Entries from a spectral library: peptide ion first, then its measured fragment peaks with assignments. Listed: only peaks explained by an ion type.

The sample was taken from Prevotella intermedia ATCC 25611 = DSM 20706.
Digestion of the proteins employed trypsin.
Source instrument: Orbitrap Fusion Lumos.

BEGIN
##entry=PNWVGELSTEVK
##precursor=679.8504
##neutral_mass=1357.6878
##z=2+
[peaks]
129.102 : 11 y1-H2O | 130.086 : 6 y1-NH3 | 147.113 : 14 y1 | 159.092 : 10 imm. W | 184.108 : 10 a2 |
195.076 : 6 b2-NH3 | 212.103 : 80 b2 | 246.181 : 11 y2 | 273.135 : 8 internal NW-CO | 301.130 : 6 internal NW |
357.213 : 5 y3-H2O | 370.187 : 5 a3 | 375.224 : 3 y3 | 381.156 : 6 b3-NH3 | 398.182 : 55 b3 |
469.255 : 8 a4 | 476.272 : 8 y4 | 480.226 : 4 b4-NH3 | 497.251 : 8 b4 | 563.304 : 19 y5 |
671.337 : 5 parent-NH3++ | 676.388 : 14 y6 | 683.315 : 3 b6 | 805.431 : 7 y7 | 844.441 : 4 y8-H2O |
862.451 : 100 y8 | 961.520 : 50 y9 | 1129.590 : 3 y10-H2O | 1147.599 : 43 y10 | 1261.639 : 19 y11
END
Est. probability: 99%

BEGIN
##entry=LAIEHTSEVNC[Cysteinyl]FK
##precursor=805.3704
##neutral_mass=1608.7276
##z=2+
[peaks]
110.071 : 37 imm. H | 120.080 : 19 imm. F | 129.102 : 27 y1-H2O | 130.086 : 15 y1-NH3 | 147.112 : 37 y1 |
157.133 : 31 a2 | 185.128 : 71 b2 | 221.103 : 10 internal HT-H2O | 239.113 : 18 internal HT | 243.133 : 17 internal IE |
249.098 : 11 internal EH-H2O | 267.108 : 25 internal EH | 294.181 : 50 y2 | 298.212 : 27 b3 | 399.262 : 9 a4 |
427.254 : 17 b4 | 516.194 : 26 y3 | 536.318 : 28 a5 | 564.313 : 26 b5 | 583.241 : 61 y9-H2O++ |
592.247 : 65 y9++ | 630.237 : 38 y4 | 647.763 : 37 y10-H2O++ | 656.768 : 21 y10++ | 665.361 : 24 b6 |
713.310 : 32 y11++ | 729.307 : 28 y5 | 748.829 : 20 y12++ | 749.331 : 23 y12++ M+1 | 796.366 : 59 parent-H2O++ |
858.342 : 19 y6 | 863.422 : 15 b8-H2O | 881.435 : 27 b8 | 945.379 : 76 y7 | 980.503 : 29 b9 |
1029.407 : 17 y8-NH3 | 1046.427 : 100 y8 | 1094.544 : 13 b10 | 1166.469 : 11 y9-NH3 | 1183.485 : 85 y9 |
1312.526 : 41 y10
END
Est. probability: 90%